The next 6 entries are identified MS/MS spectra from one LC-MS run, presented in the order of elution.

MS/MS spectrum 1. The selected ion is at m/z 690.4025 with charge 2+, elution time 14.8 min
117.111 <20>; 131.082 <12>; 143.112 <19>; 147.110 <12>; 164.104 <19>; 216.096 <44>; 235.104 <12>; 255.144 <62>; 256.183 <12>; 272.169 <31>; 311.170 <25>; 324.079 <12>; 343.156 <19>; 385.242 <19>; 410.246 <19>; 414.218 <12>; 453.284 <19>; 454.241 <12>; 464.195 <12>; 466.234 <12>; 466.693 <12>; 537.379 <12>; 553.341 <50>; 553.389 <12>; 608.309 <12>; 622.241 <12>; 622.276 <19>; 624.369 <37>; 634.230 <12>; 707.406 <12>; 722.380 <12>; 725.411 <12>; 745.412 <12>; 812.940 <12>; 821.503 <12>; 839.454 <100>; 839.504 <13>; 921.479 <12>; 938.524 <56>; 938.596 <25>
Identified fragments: 839.454 is y8 | 255.144 is y2-17 | 938.524 is y9 | 553.341 is y5 | 216.096 is int SQ | 624.369 is y6 | 272.169 is y2 | 311.170 is b3-18 | 385.242 is y3 | 707.406 is y7-18 | 725.411 is y7 | 921.479 is y9-17
Plausible peptides:
- ISQLVNTAPAIPR	secure

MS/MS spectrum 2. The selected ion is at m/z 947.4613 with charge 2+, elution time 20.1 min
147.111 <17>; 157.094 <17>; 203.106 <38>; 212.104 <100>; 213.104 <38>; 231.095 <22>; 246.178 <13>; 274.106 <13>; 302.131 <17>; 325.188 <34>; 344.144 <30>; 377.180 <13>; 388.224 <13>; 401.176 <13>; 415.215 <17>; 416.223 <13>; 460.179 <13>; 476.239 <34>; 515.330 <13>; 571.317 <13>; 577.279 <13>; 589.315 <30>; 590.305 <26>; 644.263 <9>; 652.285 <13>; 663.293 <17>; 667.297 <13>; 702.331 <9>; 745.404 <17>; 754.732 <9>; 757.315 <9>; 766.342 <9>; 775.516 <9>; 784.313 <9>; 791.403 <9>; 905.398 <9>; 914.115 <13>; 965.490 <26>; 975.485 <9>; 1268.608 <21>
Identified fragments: 203.106 is a2 | 325.188 is int PNL | 476.239 is y4 | 344.144 is int IDD | 589.315 is y5 | 965.490 is y9 | 231.095 is b2 | 1268.608 is y12 | 147.111 is y1 | 302.131 is b3 | 745.404 is y7 | 246.178 is y2 | 274.106 is int TDG | 377.180 is int GYGV | 571.317 is y5-18
Plausible peptides:
- TEAPNLSTDGYGVIDDVK	secure

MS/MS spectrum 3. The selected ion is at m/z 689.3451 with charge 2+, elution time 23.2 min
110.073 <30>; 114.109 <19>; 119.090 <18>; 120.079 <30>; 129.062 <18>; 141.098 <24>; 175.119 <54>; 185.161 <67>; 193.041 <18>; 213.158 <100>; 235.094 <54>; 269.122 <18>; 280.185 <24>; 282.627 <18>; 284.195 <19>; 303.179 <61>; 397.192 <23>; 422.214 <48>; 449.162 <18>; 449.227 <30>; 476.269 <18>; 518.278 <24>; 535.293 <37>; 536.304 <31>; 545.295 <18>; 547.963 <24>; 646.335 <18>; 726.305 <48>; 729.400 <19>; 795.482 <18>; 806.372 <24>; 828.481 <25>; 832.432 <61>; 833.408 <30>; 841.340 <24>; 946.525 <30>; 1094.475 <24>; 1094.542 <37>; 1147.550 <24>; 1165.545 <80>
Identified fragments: 213.158 is b2 | 1165.545 is y10 | 185.161 is a2 | 832.432 is y7 | 303.179 is y2 | 175.119 is y1 | 833.408 is b8 | 1094.475 is y9 | 1147.550 is y10-18 | 284.195 is b3 | 646.335 is y5 | 545.295 is y4
Plausible peptides:
- VIAC(mmts)IGETLEQR	secure

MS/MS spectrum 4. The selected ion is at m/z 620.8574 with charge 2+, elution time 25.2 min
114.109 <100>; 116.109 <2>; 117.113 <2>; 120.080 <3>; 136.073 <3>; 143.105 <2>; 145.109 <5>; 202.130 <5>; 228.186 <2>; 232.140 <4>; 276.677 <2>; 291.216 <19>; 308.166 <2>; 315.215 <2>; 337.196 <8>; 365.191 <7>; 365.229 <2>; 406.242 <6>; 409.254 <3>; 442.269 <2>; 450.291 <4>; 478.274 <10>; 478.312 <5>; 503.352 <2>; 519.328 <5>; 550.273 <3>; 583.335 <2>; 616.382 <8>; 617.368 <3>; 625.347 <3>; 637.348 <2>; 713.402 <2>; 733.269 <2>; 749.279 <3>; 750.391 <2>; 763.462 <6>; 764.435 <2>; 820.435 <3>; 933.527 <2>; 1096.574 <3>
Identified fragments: 478.274 is y4 | 365.191 is y3 | 763.462 is b7 | 625.347 is y5 | 120.080 is F immonium
Plausible peptides:
- VLAKGFFISMK	probable

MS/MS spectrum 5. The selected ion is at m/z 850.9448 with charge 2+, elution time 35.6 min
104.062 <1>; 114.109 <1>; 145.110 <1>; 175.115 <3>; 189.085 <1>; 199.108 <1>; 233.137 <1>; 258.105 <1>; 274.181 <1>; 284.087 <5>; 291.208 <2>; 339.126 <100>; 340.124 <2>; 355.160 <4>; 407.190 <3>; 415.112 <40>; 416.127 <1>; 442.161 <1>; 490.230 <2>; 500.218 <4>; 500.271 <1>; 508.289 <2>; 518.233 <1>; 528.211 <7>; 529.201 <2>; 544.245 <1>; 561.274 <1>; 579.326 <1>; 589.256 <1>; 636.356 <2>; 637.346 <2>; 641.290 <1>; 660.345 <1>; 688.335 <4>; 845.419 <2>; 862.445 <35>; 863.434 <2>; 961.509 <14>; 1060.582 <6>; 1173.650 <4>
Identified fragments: 415.112 is b4 | 862.445 is y8 | 961.509 is y9 | 528.211 is b5 | 1060.582 is y10 | 284.087 is b3 | 1173.650 is y11 | 500.218 is a5 | 355.160 is int PEGA | 175.115 is y1 | 636.356 is y6 | 863.434 is y8 isotope | 508.289 is y4 | 845.419 is y8-17 | 641.290 is b6 | 589.256 is int PEGAYA | 258.105 is int EGA | 274.181 is y2 | 579.326 is y5
Plausible peptides:
- (pyro)-QGDMLLVVPEGAYAVR	secure

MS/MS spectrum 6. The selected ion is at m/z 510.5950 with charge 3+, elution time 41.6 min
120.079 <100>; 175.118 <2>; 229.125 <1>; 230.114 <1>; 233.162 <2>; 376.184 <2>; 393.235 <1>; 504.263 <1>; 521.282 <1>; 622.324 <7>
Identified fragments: 120.079 is F immonium | 622.324 is y5 | 376.184 is b3 | 175.118 is y1 | 233.162 is a2 | 229.125 is y2-17 | 504.263 is y4-17 | 230.114 is int TQ | 521.282 is y4
Plausible peptides:
- FLDALNSFTQFAR	probable

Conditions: The sample was prepared from Corchorus olitorius. Sample conditions: run type: fraction series; material: seedling extracellular matrix; extract: CaCl2-extracted cell wall proteins; itraq mix: uninfected control (114), Macrophomina phaseolina infected 24 h (115), 48 h (116), 96 h (117); fraction: SCX fraction 8. Enzymatic digestion was performed using trypsin. These spectra were measured on TripleTOF 6600.